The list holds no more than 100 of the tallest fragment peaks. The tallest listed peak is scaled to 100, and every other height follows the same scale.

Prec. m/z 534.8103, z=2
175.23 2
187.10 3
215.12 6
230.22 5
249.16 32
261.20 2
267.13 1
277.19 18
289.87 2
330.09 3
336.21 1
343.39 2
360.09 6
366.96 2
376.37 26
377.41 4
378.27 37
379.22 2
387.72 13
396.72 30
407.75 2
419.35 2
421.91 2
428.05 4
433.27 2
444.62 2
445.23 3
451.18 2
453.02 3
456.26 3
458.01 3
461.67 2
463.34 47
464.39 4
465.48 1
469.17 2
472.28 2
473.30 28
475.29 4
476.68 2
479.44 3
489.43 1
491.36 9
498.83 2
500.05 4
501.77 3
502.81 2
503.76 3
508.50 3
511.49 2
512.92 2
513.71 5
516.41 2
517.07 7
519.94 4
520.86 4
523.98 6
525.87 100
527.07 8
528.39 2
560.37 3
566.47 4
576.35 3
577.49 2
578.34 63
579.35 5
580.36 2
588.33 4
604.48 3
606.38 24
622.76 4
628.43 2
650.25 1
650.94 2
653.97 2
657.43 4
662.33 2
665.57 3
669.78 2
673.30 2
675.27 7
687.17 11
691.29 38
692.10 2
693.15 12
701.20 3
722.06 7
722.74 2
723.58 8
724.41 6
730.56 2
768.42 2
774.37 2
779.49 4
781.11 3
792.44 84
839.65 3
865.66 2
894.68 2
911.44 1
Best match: YLTLDSK(tmt)
Confidence in the match: firm
PTMs: a TMT 6/10/11-plex tag on K7 | Calculated monoisotopic mass: 1067.6066 Da | Mass error: -0.5 ppm | Bond coverage: 5 of 6 | Source protein: Gem (Nuclear organelle) associated protein 4 (Gemin4, Q6P6L6) | Measured neutral mass: 1067.606 Da
Ions assigned: a2 (249.16), b2 (277.19), y1 (376.37), y1 isotope (377.41), b3 (378.27), b3 isotope (379.22), y5-H2O++ (387.72), y5++ (396.72), y2 (463.34), y2 isotope (464.39), b4-H2O (473.30), b4 (491.36), p-H2O++ (525.87), y3-H2O (560.37), y3 (578.34), y3 isotope (579.35), b5-H2O (588.33), b5 (606.38), b6-H2O (675.27), y4 (691.29), y4 isotope (692.10), y5 (792.44)

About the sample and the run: Species listed for the study: Homo sapiens and Mus musculus. Conditions of this sample: material: sorted blood reticulocytes; method: TMT multiplexed, SPS-MS3 with FAIMS; fraction: BPRP fraction 02. The proteins had been digested by trypsin. Fragmentation used: CID. The fragment scans are low resolution (about ±0.5 m/z).